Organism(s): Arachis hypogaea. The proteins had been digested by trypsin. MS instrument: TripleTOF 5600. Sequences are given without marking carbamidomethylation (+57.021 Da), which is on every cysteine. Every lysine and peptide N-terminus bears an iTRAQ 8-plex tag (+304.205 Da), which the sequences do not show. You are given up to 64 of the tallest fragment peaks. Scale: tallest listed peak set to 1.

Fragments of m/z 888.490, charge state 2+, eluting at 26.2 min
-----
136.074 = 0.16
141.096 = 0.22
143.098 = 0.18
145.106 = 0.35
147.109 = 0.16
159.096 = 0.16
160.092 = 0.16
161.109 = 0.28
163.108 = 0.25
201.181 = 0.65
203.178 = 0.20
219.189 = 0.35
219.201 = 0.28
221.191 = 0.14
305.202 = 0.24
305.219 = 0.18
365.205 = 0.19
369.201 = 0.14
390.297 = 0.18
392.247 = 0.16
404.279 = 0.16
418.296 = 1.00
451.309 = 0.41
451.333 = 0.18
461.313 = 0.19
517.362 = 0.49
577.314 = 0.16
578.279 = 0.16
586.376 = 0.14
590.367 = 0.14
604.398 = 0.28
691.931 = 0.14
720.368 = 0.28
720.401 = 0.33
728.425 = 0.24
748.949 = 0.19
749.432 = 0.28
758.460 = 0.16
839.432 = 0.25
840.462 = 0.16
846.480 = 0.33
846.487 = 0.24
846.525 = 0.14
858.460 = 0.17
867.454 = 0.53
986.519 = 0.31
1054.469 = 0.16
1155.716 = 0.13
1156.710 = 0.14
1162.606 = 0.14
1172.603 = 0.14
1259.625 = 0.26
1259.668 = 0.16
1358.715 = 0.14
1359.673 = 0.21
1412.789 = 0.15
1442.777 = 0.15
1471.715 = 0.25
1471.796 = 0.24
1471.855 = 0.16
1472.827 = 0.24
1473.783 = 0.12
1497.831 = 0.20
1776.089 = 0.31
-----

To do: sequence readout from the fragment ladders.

Precursor neutral mass is 1774.965 Da (m/z 888.490, charge state 2+).

y series (read from the C-terminus; start 19.018, water plus a proton):
y1 451.309: +432.291 = K(+304.21)
y? 728.425: +277.116 = tentatively N + Y, order unknown
y? 986.519: +258.094 = maybe E + E
y? 1172.603: +186.084 = W
y? 1259.625: +87.022 = S
Difference between MH+ and the last y ion: 516.35 = tentatively L/I + V, after taking off the terminal +304.21, order unknown

b-ion ladder, read starting at the N-terminus, from a single proton (1.007):
b1 418.296: +417.289 = L/I with the terminal +304.21
b2 517.362: +99.066 = V
b3 604.398: +87.036 = S
b? 1162.606: +558.208 = a gap that this step does not resolve
Delta (MH+ - H2O - last b): 595.36 = tentatively K(+304.21) + Y, order unknown

From b 1162.606, y 728.425 and the neutral mass: 114.05 = maybe N, or G + G
From b 1162.606, y 451.309 and the neutral mass: 163.06 = Y

From these steps alone: LVSW<gap 258.094><gap 114.05>YK. L = Leu or Ile.

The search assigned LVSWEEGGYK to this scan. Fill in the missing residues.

- EE: calculated 258.085, observed 258.094
- GG: calculated 114.043, observed 114.05
Whole peptide: calculated 1774.972 Da, measured 1774.965.

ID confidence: 0.99
Explained peaks: 136.07 [imm(Y)], 390.30 [a1], 418.30 [b1], 451.31 [y1], 517.36 [b2], 578.28 [y7-NH3 2+], 586.38 [b3-H2O], 604.40 [b3], 728.43 [y4], 986.52 [y6], 1162.61 [b8], 1172.60 [y7], 1259.63 [y8], 1358.72 [y9]